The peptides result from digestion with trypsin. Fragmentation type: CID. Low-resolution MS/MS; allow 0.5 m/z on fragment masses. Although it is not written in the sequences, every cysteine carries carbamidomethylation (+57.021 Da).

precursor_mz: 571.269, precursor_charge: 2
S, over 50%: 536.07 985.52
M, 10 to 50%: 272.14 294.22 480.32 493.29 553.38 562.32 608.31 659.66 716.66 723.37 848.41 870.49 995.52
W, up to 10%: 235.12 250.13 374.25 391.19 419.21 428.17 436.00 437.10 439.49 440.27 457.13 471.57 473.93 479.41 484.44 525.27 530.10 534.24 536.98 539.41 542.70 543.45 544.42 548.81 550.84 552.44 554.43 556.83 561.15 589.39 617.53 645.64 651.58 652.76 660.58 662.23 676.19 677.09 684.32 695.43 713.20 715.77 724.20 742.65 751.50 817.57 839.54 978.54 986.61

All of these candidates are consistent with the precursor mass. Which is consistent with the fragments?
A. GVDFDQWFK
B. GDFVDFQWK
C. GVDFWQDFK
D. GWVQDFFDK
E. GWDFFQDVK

Candidate A, GVDFDQWFK.

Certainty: 99%
Peaks accounted for: 985.52 is y7, 870.49 is y6, 562.32 is p-H2O(2+), 723.37 is y5, 493.29 is y7(2+), 995.52 is b8, 272.14 is b3, 608.31 is y4, 480.32 is y3, 848.41 is b7, 294.22 is y2, 534.24 is b5, 391.19 is a4, 419.21 is b4, 662.23 is b6, 986.61 is y7 iso1, 724.20 is y5 iso1